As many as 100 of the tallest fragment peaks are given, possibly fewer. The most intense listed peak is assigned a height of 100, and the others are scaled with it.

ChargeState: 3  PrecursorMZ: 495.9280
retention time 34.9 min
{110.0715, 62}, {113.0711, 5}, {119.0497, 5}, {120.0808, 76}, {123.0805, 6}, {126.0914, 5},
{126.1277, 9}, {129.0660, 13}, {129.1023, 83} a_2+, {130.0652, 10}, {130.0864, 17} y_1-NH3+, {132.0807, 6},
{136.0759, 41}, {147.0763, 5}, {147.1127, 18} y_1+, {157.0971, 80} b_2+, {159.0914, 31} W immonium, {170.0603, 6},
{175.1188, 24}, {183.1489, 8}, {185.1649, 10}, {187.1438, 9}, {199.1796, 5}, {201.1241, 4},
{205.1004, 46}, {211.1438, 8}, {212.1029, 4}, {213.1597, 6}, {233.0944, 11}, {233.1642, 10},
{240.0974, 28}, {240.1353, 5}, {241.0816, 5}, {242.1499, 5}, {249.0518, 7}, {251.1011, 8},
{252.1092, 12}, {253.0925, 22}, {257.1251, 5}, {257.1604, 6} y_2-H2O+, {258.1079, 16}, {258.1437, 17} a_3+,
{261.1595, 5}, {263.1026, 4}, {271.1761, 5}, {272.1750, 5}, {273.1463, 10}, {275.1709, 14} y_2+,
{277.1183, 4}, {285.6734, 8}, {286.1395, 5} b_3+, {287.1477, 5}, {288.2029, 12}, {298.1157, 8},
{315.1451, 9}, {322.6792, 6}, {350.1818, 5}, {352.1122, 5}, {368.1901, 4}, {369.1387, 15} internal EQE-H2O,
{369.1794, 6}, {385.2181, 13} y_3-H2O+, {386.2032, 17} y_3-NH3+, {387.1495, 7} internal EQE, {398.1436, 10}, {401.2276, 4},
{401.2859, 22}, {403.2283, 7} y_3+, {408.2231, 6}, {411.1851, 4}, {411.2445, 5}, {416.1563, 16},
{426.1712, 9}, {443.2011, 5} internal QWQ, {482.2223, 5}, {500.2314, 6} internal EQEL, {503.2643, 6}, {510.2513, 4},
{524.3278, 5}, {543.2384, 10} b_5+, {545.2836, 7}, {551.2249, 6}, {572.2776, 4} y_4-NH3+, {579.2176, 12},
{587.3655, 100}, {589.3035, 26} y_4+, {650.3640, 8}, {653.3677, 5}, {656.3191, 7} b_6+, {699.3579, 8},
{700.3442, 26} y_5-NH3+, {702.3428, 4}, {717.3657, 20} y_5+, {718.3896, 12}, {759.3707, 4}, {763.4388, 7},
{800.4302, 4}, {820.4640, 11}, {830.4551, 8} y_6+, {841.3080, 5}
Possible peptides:
1) GVEQELIQWQQK (prob. 99%)
Modified residues: none
Chemical formula: C66H104N18O21
Mass error: -0.1 ppm
Matched intensity: 33%
Backbone bonds with an ion: 9 of 11
Species: Drosophila melanogaster

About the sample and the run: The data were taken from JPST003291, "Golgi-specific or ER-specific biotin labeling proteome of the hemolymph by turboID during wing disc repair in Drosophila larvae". Species sampled: Drosophila melanogaster. Experimental condition: material: larval hemolymph; genotype: fat body Mgat2-V5-TurboID (Golgi-targeted); treatment: wing disc ablation. Protease: trypsin. Instrument = Q Exactive; fragmentation = HCD.